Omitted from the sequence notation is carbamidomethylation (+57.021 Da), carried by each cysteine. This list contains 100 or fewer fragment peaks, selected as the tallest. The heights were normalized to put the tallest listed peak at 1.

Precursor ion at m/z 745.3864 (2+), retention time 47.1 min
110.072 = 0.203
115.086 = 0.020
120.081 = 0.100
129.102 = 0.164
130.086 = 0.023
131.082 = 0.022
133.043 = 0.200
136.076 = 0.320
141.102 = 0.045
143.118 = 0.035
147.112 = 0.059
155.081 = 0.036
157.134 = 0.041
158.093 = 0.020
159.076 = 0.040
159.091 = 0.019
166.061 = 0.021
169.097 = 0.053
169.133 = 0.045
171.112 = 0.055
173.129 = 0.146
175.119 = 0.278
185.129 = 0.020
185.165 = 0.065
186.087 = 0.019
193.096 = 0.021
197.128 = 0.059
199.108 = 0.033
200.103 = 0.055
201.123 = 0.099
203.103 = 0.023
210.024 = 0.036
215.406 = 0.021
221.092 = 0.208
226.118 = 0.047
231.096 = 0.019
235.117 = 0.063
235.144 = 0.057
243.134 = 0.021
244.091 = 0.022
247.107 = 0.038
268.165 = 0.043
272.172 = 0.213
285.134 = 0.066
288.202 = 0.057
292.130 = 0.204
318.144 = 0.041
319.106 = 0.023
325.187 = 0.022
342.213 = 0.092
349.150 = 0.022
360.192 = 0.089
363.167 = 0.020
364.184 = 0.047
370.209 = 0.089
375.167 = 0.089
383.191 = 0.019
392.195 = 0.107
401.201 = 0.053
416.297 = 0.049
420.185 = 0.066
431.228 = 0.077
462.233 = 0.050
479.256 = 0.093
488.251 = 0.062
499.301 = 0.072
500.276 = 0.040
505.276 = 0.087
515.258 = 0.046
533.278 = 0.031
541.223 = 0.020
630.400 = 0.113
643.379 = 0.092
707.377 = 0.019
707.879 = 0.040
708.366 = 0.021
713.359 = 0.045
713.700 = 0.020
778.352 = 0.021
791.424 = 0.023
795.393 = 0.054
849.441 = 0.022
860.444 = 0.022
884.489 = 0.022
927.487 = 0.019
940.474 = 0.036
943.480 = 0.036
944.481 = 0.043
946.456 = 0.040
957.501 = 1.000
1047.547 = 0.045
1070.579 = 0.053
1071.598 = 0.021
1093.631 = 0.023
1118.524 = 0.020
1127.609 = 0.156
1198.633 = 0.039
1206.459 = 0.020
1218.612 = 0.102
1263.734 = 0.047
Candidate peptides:
#1 YGAAGLPDDTIQLR (confidence 99%)
Mods: none
Intensity explained: 44%
Backbone bonds with an ion: 9 of 13
Measured neutral mass: 1488.758 Da
Stretches of unproven order: Y1-G2, T10-Q12
Peaks accounted for: 175.119: y1 | 288.202: y2 | 630.400: y5 | 860.444: y7 | 957.501: y8 | 479.256: y8^2 | 1070.579: y9 | 1127.609: y10 | 1198.633: y11 | 221.092: b2 | 292.130: b3 | 363.167: b4 | 420.185: b5 | 533.278: b6 | 158.093: y1-17 | 940.474: y8-17 | 515.258: b6-18 | 193.096: a2 | 392.195: a5 | 505.276: a6 | 200.103: GAA internal | 268.165: GLP internal | 383.191: GLPD internal | 136.076: Imm-Y

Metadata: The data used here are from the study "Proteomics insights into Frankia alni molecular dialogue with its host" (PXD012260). Sample: Frankia alni ACN14a. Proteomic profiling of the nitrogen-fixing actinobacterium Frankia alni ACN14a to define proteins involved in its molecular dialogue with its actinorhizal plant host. Sample details: strain: ACN14a. The protease here was trypsin. Note that the instrument was Q Exactive.